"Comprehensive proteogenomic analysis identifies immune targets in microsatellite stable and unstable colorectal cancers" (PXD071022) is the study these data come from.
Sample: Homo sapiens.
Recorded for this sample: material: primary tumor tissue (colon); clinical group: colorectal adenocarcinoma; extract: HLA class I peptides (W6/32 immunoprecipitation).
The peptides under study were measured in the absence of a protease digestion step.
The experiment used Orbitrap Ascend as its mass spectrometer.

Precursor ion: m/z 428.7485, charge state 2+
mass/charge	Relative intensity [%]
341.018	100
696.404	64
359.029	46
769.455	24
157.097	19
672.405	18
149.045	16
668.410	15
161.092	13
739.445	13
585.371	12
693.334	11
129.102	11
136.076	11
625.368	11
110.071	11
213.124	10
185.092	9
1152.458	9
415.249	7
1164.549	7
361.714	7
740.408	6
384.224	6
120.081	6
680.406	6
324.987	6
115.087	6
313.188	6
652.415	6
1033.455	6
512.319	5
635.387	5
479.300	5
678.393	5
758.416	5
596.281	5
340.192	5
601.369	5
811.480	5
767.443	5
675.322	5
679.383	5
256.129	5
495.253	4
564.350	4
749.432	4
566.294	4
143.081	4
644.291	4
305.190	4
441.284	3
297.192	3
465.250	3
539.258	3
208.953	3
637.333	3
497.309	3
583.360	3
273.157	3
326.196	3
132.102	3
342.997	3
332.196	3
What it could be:
  SPAKLQAAA (confidence 99%)
Precursor mass error: +1.2 ppm
Intensity explained: 40%
Bonds covered: 8 of 8
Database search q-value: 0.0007
Protein: Host cell factor 1 (HCFC1, P51610)
Position in protein: 1771-1779
Protein's organism: Homo sapiens
Precursor neutral mass: 855.482 Da
Peak identities: 696.404 b7; 769.455 y8; 157.097 a2; 672.405 y7; 668.410 a7; 161.092 y2; 739.445 a8; 625.368 b6; 185.092 b2; 384.224 b4; 313.188 b6 2+; 479.300 b5-H2O; 678.393 b7-H2O; 340.192 b7-NH3 2+; 601.369 y6; 767.443 b8; 679.383 b7-NH3; 256.129 b3; 749.432 b8-H2O; 143.081 y2-H2O; 441.284 internal AKLQ; 297.192 internal PAK; 497.309 b5